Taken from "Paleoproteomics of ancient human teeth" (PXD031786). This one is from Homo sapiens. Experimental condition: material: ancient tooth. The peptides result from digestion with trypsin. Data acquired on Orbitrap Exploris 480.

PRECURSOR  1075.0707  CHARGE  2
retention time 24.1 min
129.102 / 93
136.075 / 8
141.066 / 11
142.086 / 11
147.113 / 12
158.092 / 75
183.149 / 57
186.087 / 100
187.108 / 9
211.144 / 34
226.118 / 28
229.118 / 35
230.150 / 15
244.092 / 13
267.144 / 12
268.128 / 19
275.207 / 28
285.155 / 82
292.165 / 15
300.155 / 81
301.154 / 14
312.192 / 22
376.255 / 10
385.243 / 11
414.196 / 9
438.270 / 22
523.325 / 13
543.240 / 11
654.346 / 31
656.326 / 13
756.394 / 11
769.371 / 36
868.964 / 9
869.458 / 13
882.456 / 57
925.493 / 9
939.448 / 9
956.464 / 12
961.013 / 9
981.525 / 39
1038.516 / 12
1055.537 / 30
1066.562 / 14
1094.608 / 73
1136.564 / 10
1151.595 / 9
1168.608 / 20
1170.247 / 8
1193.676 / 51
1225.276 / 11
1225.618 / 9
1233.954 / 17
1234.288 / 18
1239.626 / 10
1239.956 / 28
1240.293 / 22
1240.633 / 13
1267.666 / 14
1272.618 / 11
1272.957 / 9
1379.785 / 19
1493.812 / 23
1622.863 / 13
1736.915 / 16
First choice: IDALNENK(cm)VLVLDTDYKK, 75%
Fragment ions: 129.102 -> y1-H2O; 300.155 -> b3; 1094.608 -> y9; 882.456 -> y7; 1193.676 -> y10; 981.525 -> y8; 769.371 -> y6; 229.118 -> b2; 654.346 -> y5; 1055.537 -> b9; 275.207 -> y2; 1493.812 -> y12; 438.270 -> y3; 1379.785 -> y11; 1736.915 -> y14; 292.165 -> internal YK; 1066.562 -> precursor-NH3(2+); 656.326 -> b6; 244.092 -> internal NE; 1622.863 -> y13; 147.113 -> y1; 1038.516 -> b9-NH3; 956.464 -> b8; 868.964 -> y14(2+); 939.448 -> b8-NH3; 961.013 -> y16(2+); 1151.595 -> b10-NH3; 925.493 -> y15(2+); 414.196 -> internal DALN; 136.075 -> imm Y